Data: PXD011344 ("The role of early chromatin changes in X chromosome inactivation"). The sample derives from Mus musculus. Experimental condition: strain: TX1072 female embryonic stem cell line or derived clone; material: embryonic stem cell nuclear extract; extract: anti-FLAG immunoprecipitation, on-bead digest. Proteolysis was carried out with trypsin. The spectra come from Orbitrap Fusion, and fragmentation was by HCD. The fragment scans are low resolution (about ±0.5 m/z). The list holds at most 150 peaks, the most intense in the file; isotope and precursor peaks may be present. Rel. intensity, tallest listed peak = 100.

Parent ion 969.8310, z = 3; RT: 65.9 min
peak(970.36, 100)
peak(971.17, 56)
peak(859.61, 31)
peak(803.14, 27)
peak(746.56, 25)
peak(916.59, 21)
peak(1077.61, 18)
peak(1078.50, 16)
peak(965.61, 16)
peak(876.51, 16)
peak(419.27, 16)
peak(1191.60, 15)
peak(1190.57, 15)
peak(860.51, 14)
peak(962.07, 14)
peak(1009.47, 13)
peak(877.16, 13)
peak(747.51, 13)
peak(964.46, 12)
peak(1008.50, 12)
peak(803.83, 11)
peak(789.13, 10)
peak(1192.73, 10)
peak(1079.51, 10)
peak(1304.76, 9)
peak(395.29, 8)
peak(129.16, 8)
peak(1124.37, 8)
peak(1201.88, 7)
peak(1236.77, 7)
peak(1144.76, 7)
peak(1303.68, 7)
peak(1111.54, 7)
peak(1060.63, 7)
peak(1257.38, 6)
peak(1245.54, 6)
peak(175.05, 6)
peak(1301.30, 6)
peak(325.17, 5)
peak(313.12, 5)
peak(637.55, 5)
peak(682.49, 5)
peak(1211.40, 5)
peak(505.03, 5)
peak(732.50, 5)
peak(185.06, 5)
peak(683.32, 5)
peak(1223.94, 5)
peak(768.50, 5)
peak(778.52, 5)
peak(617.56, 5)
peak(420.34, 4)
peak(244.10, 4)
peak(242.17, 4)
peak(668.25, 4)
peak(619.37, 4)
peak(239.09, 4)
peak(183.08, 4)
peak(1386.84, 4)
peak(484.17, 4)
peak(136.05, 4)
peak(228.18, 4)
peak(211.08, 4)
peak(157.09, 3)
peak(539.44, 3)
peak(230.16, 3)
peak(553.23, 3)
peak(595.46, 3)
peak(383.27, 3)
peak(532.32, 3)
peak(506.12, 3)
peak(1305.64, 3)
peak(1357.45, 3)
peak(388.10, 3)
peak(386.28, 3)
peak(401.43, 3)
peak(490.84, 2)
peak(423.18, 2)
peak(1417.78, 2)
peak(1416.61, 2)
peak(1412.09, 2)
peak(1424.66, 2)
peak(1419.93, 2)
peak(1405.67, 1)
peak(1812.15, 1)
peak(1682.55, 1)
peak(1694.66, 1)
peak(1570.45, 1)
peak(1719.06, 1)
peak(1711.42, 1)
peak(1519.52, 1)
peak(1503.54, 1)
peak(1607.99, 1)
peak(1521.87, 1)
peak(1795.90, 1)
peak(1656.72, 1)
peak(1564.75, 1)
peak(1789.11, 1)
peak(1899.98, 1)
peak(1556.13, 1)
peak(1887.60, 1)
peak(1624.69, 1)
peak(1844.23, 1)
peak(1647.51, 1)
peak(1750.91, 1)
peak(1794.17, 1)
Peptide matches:
  THRPPQSGFPEEQLLLSDQQSLPFR: 99%
Modifications: none
Theoretical neutral mass: 2906.4675 Da
Precursor mass error: +1.3 ppm
Backbone bonds with an ion: 13 of 24
From protein: Sentrin-specific protease 1 (Senp1, P59110)
Protein positions: 26-50
Neutral mass: 2906.471 Da
Order not shown by the fragments: T1-H2, P4-F9, S17-Q20, P23-F24
Peak assignments:
y1-H2O: 157.09
y1: 175.05
a2: 211.08
b2: 239.09
b3: 395.29
y3: 419.27
y3 iso1: 420.34
b9^2: 505.03
y4: 532.32
y9^2: 539.44
b10^2: 553.23
y5: 619.37
b12^2: 682.49
b13^2: 746.56
b14^2: 803.14
b15^2: 859.61
b9: 1008.50
y9: 1077.61
y10: 1190.57
b22^2: 1245.54
y22^2: 1257.38
y11: 1303.68
y12: 1416.61